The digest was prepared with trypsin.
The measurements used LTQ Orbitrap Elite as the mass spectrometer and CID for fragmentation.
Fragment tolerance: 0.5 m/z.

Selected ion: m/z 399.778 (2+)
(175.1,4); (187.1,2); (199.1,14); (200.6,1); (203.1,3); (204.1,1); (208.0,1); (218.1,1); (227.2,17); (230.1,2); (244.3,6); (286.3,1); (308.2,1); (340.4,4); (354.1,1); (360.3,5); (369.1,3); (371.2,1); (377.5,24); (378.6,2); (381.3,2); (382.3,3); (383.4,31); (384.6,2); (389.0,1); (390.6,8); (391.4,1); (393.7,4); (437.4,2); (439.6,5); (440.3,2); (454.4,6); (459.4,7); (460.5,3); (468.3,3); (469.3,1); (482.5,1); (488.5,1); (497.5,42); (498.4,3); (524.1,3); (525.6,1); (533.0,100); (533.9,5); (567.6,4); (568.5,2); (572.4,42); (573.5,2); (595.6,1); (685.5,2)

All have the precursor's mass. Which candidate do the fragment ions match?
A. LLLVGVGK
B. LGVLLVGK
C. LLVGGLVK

Option: A; peptide: LLLVGVGK. Matched b and y ions: 11 for A, 4 for B and 6 for C.

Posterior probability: 99%
Assigned peaks: 360.3 y4; 459.4 y5; 572.4 y6; 227.2 b2; 340.4 b3; 199.1 a2; 390.6 p-H2O++; 460.5 y5 isotope; 573.5 y6 isotope